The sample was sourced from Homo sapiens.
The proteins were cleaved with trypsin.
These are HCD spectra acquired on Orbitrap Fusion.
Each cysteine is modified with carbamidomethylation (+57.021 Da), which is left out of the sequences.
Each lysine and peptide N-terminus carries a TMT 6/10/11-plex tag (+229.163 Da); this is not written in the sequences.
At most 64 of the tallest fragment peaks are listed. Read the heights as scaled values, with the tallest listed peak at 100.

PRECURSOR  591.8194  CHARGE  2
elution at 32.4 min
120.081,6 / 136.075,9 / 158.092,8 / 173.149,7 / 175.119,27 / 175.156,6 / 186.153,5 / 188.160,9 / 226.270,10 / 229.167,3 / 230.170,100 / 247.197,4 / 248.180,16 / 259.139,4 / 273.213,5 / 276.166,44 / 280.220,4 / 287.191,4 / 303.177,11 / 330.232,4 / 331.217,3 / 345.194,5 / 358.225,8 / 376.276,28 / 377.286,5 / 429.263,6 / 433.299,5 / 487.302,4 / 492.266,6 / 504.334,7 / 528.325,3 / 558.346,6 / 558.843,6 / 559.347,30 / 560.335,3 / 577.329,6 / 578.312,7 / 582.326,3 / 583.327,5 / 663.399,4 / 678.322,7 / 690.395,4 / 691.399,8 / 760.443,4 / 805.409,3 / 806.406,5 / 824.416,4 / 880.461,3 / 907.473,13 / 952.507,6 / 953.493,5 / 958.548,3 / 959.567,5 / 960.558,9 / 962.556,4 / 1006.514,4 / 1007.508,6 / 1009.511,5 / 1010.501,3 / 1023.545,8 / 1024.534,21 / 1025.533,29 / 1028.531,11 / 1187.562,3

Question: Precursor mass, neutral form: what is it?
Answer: The calculation (m/z − 1.00728) × 2 returns 1181.624 Da.

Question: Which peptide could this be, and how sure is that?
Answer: GSFGLTDTR
Probability: 0.99

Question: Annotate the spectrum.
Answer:
mz,ion
175.119,y1
276.166,y2
287.191,b1
578.312,b4
691.399,b5
907.473,b7
158.092,y1-NH3
259.139,y2-NH3
663.399,a5
120.081,immonium F
230.170,whole tag

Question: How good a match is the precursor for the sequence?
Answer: The theoretical value, m/z 591.8194, yields a relative error of -0.1 ppm.

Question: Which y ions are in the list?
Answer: y1 and y2.

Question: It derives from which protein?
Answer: Nucleoside diphosphate kinase 6 (NME6, O75414), residues 117 to 125.

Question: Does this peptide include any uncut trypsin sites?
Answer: Missed sites: 0.